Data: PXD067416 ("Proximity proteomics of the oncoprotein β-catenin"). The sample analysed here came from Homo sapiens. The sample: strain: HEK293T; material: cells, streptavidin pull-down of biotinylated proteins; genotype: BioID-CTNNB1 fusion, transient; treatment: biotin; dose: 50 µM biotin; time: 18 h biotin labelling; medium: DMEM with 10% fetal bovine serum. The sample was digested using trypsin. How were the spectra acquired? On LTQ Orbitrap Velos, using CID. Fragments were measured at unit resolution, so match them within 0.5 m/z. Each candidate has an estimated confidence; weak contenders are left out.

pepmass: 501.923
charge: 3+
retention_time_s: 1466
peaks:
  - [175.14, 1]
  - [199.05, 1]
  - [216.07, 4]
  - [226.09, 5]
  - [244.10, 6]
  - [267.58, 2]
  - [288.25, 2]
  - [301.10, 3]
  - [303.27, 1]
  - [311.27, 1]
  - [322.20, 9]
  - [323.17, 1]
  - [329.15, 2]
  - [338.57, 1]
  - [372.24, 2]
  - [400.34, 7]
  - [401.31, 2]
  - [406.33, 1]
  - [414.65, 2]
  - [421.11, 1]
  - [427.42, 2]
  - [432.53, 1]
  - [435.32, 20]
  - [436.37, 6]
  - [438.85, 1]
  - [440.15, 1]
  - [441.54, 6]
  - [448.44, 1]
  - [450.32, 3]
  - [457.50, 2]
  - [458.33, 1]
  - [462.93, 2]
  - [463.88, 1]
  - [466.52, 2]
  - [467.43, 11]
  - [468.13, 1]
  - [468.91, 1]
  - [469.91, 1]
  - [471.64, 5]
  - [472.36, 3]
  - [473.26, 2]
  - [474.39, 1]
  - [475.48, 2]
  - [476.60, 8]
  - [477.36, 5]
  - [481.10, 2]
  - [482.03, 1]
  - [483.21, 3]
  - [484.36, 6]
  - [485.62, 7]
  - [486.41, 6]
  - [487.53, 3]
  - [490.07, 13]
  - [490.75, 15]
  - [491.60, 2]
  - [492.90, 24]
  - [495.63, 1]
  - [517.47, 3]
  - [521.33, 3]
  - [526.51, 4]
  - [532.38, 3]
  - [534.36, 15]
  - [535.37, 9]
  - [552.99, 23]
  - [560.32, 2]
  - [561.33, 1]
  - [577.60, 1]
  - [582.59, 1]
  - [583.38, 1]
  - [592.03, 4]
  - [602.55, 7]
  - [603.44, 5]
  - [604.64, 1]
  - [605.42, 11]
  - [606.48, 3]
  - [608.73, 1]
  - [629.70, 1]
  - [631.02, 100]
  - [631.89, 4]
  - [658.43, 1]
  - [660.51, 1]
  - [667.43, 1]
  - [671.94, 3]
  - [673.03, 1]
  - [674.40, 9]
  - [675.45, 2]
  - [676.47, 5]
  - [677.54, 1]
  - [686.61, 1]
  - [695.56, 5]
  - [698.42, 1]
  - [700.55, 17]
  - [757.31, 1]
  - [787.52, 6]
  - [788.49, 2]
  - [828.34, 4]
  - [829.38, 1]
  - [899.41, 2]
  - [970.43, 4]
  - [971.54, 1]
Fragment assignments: none
Suggested sequence: none found
Neutral mass: 1502.747 Da